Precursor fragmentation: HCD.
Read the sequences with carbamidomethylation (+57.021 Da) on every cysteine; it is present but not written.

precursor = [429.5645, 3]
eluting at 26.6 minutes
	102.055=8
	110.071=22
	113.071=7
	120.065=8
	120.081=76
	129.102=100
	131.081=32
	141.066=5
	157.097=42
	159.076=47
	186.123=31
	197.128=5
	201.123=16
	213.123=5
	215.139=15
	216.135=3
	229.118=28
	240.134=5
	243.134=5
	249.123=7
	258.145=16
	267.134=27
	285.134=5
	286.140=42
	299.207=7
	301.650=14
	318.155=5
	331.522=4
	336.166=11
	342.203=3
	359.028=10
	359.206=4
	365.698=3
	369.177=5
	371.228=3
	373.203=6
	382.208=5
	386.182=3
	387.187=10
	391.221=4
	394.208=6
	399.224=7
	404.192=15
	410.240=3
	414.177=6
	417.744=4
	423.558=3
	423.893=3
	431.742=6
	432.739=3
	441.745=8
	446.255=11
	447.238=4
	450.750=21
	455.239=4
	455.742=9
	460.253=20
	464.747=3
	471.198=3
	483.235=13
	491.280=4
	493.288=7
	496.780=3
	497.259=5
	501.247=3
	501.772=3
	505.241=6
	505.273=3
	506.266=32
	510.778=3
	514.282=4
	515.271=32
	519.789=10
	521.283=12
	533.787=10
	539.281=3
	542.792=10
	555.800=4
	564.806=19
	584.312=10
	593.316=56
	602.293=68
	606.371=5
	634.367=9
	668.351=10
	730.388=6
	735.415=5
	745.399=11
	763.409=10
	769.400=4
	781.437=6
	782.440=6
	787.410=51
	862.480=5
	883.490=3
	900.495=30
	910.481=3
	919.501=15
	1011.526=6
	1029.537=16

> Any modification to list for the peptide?
Negative.

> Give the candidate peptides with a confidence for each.
TGVELGKPTHFT
Conf.: 99%

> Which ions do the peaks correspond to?
ion	m/z
y1	120.065
y2	267.134
y3	404.192
y4	505.241
y5	602.293
y5 2+	301.650
y6	730.388
y6 2+	365.698
y7	787.410
y7 2+	394.208
y8	900.495
y8 2+	450.750
y9	1029.537
y9 2+	515.271
y10 2+	564.806
y11 2+	593.316
b2	159.076
b3	258.145
b4	387.187
b8	782.440
b9	883.490
b10 2+	510.778
b11 2+	584.312
y1-H2O	102.055
y2-H2O	249.123
y3-H2O	386.182
y7-H2O	769.400
y8-H2O 2+	441.745
y9-H2O	1011.526
y9-H2O 2+	506.266
y10-H2O 2+	555.800
b2-H2O	141.066
b3-H2O	240.134
b4-H2O	369.177
b6-H2O	539.281
b10-H2O 2+	501.772
a2	131.081
p-H2O 3+	423.558
int(GV-CO)	129.102
int(GV)	157.097
int(GK)	186.123
int(VE-CO)	201.123
int(EL-CO)	215.139
int(VE)	229.118
int(EL)	243.134
int(HF)	285.134
int(GVE)	286.140
int(LGK)	299.207
int(PTH-H2O)	318.155
int(PTH)	336.166
int(VEL)	342.203
int(GVEL)	399.224
int(PTHF)	483.235
Imm-H	110.071
Imm-F	120.081
p-H2O 3+ M+1	423.893

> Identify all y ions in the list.
y1, y2, y3, y4, y5, y6, y7, y8, y9, y10 and y11.

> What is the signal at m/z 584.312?
It is b11 2+ at m/z 584.312: the first 11 residues (TGVELGKPTHF), charge 2+.